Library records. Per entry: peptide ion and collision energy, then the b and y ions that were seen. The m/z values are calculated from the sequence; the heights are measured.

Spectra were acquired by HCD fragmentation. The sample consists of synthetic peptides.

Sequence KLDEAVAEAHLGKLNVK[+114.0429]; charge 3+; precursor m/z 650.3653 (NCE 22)
242.186 10 b2
261.156 76 y1
357.213 12 b3
360.224 13 y2
474.267 8 y3
511.809 24 y8++
532.772 82 b10++
547.327 53 y9++
589.314 71 b11++
617.825 5 b12++
647.367 8 y11++
681.872 8 b13++
696.902 11 y12++
727.398 10 b7
732.420 16 y13++
738.414 15 b14++
772.468 71 y6
795.436 38 b15++
796.941 36 y14++
844.970 85 b16++
854.455 93 y15++
856.441 39 b8
885.552 48 y7
910.997 100 y16++
927.478 24 b9
1022.611 7 y8

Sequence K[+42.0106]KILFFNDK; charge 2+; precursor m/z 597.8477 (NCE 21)
147.113 18 y1
262.140 14 y2
299.208 69 b2
376.183 12 y3
412.292 36 b3
512.795 4 y8++
523.251 27 y4
524.795 6 b8++
525.376 25 b4
670.320 35 y5
672.444 19 b5
783.404 52 y6
819.513 13 b6
896.488 100 y7
933.556 8 b7
1024.583 9 y8
1048.583 24 b8

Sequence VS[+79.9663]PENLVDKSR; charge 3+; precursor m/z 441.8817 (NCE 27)
175.119 6 y1
195.627 3 y3++
253.140 4 y4++
262.151 9 y2
267.074 24 b2
302.674 4 y5++
359.216 1 y6++
390.246 28 y3
416.238 18 y7++
480.759 28 y8++
505.273 66 y4
529.285 100 y9++
604.341 43 y5
607.212 5 b5
612.785 8 y10++
717.425 16 y6
720.296 2 b6
831.468 36 y7
960.511 18 y8